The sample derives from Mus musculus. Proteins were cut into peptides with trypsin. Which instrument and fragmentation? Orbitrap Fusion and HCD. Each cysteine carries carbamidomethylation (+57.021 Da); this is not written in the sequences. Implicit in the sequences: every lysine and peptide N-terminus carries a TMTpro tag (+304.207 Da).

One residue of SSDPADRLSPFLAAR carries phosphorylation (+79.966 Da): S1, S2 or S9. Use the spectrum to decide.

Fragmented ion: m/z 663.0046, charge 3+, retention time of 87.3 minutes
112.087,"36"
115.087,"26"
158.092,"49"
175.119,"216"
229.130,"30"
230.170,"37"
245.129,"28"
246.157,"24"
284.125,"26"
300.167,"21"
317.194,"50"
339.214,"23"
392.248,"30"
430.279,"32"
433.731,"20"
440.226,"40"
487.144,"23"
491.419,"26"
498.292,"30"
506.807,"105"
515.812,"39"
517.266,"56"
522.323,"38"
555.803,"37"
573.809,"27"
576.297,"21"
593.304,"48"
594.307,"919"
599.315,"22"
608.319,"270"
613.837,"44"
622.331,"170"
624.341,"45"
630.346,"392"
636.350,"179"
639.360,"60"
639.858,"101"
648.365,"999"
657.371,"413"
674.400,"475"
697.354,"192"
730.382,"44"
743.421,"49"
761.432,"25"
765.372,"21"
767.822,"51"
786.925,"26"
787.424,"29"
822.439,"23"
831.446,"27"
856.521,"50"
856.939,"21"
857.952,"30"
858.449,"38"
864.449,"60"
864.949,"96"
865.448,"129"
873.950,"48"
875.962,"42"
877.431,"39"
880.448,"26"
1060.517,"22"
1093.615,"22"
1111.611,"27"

The modification is on S9: SSDPADRLS(ph)PFLAAR. The modification must be on S9, not on S2, to fit b7²⁺ at 517.266, b3 at 594.307 and y12²⁺ at 697.354. b7²⁺ at 517.266, b3 at 594.307 and y12²⁺ at 697.354 can be explained by S9 but not by S1.

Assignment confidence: confident
Matched peaks: {"175.119": "y1", "246.157": "y2", "317.194": "y3", "430.279": "y4", "674.400": "y6", "697.354": "y12²⁺", "392.248": "b1", "594.307": "b3", "877.431": "b6", "517.266": "b7²⁺", "573.809": "b8²⁺", "158.092": "y1-NH3", "229.130": "y2-NH3", "300.167": "y3-NH3", "657.371": "y6-NH3", "743.421": "y7-H3PO4", "506.807": "y9-H3PO4²⁺", "648.365": "y12-H3PO4²⁺", "576.297": "b3-H2O", "608.319": "b9-H3PO4²⁺", "730.382": "b11-H3PO4²⁺", "786.925": "b12-H3PO4²⁺", "822.439": "b13-H3PO4²⁺", "857.952": "b14-H3PO4²⁺", "630.346": "p-H3PO4³⁺", "245.129": "internal PF", "284.125": "internal DPA", "440.226": "internal PADR", "112.087": "Imm-R-NH3", "787.424": "b12-H3PO4²⁺ iso1", "858.449": "b14-H3PO4²⁺ iso1"}